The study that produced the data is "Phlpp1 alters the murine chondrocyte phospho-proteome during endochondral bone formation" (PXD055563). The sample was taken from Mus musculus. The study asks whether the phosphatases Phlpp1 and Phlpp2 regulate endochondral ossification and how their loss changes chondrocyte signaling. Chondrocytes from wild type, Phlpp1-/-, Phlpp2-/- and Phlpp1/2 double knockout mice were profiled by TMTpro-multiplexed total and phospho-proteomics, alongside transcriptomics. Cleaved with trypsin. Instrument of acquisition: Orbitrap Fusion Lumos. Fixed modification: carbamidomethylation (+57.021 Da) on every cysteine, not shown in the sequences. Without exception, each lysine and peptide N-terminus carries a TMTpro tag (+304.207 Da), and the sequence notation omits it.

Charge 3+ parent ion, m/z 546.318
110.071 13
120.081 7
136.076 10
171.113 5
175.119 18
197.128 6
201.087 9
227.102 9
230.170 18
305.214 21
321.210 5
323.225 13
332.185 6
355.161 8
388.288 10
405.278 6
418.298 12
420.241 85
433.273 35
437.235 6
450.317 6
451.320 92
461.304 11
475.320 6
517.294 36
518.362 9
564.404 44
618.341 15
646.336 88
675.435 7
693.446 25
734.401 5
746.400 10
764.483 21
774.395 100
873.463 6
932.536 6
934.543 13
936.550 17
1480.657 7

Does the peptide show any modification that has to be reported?
No.

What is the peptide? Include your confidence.
DPEQVAELK
Probability: 99%

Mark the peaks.
171.113 [internal VA] | 201.087 [internal AE] | 227.102 [internal PE] | 305.214 [tag ion] | 355.161 [internal PEQ] | 420.241 [b1] | 451.320 [y1] | 517.294 [b2] | 564.404 [y2] | 618.341 [a3] | 646.336 [b3] | 675.435 [y3-H2O] | 693.446 [y3] | 746.400 [a4] | 764.483 [y4] | 774.395 [b4] | 873.463 [b5]

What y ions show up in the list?
y1, y2, y3 and y4.

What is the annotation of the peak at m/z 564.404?
Ion: y2. m/z: 564.404. Corresponds to the last 2 residues (LK), charge 1+.

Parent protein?
General vesicular transport factor p115 (Uso1, Q9Z1Z0), residues 783 to 791.

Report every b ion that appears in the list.
b1, b2, b3, b4 and b5.